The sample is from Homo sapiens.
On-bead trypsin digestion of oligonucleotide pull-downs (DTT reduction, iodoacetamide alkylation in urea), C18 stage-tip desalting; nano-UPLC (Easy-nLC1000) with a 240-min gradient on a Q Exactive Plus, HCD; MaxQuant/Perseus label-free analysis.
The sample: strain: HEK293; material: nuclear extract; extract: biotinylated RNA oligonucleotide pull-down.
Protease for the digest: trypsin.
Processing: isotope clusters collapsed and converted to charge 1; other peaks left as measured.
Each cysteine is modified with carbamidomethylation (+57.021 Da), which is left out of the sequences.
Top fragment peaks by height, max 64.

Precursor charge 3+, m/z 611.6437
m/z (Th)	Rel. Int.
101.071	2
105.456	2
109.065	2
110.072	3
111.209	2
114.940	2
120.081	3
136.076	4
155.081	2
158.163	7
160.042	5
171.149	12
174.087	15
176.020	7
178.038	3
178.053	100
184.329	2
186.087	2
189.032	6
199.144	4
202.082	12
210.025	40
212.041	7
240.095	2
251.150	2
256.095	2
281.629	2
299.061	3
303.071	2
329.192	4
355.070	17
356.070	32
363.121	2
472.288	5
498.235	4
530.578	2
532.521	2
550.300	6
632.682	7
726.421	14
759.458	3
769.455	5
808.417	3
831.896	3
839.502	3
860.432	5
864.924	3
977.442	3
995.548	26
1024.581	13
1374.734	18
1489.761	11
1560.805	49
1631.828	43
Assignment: NSAADLEHPEPSLPLSR, probability 90%
Modified residues: none | Intensity explained: 35% | Bond coverage: 7 of 16 | Source protein: Msx2-interacting protein (SPEN, Q96T58) | Measured neutral mass: 1831.909 Da | Order not shown by the fragments: N1-S2, L6-H8, P9-E10, P11-L13, P14-R17
Ion assignments:
- 472.29: y4
- 769.46: y7
- 995.55: y9
- 1374.73: y12
- 1489.76: y13
- 1560.81: y14
- 1631.83: y15
- 202.08: b2
- 256.10: b3-NH3
- 174.09: a2
- 110.07: imm. H